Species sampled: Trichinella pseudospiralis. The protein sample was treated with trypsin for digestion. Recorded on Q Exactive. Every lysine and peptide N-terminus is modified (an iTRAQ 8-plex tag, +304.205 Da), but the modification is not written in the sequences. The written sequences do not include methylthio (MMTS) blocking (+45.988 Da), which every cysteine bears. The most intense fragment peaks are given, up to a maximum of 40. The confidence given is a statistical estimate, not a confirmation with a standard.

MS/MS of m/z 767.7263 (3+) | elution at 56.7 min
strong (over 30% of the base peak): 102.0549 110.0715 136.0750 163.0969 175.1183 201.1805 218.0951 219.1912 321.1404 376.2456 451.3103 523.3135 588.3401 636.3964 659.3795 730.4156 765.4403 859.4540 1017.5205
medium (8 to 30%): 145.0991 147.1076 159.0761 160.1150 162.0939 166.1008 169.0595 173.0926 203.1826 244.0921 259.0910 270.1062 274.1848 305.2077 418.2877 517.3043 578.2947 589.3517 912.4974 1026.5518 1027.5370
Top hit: AFLEFNEEGTEAAAATAVR
Conf.: 99%
Alternatives: -
Precursor mass error: -0.9 ppm | Matched intensity: 59% | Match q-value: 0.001
What each peak is: 102.0549 [imm E] | 159.0761 [int. GT] | 175.1183 [y1] | 244.0921 [int. NE] | 259.0910 [int. EE] | 274.1848 [y2] | 305.2077 [intact tag] | 376.2456 [b1] | 517.3043 [y5] | 523.3135 [b2] | 588.3401 [y6] | 636.3964 [b3] | 659.3795 [y7] | 730.4156 [y8] | 765.4403 [b4] | 859.4540 [y9] | 912.4974 [b5] | 1017.5205 [y11] | 1026.5518 [b6]